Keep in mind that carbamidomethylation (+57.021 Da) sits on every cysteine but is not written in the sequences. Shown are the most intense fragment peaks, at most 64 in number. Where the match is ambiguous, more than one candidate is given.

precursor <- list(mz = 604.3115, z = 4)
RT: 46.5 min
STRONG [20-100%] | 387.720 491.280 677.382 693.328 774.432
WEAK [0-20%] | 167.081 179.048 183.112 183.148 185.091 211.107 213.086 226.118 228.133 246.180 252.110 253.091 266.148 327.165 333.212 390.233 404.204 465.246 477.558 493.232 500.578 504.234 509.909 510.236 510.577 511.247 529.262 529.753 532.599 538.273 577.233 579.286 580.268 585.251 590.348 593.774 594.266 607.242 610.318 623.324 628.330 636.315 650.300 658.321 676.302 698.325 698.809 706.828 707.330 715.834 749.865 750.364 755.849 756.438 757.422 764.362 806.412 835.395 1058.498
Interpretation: LNNHDVLHDEKDPLPSVTGSVK (confident, 99%)
Modified residues: none
Precursor mass error: -2.8 ppm
Share of listed intensity explained: 68%
Backbone bonds with an ion: 15 of 21
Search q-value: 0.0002
From protein: fructose-bisphosphate aldolase (fbaB, A0A0K2GFX6)
Protein's organism: Nitrospira moscoviensis
Measured neutral mass: 2413.217 Da
Stretches of unproven order: L1-N2, N3-D5, H8-D9, E10-K11, V21-K22
Peaks accounted for:
ion	m/z
internal-PS-18	167.081
internal-PS	185.091
b2-17	211.107
internal-DP	213.086
b2	228.133
y2	246.180
internal-NH	252.110
internal-HD	253.091
y3	333.212
y8^2	387.720
y4	390.233
internal-HDVL	465.246
b12^3	477.558
y5	491.280
b13^3	509.909
internal-PSVTGS	529.262
b9^2	529.753
b5-17	577.233
y6	590.348
b5	594.266
b11^2	658.321
b6-17	676.302
y7	677.382
b6	693.328
b12-18^2	706.828
b12-18^2 13C	707.330
b12^2	715.834
b13-17^2	755.849
b13^2	764.362
y8	774.432
b7	806.412
b9	1058.498

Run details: Biological source: Nitrospira moscoviensis. Conditions of this sample: run type: fraction series; strain: M-1; genome: NZ_CP011801.1; material: cells; medium: NOB mineral salts medium with nitrite; setting: membrane bioreactor, steady state; extract: soluble protein fraction, high pH reversed-phase fractionated; fraction: high pH fraction 3. Digestion: trypsin. Instrument: Q Exactive.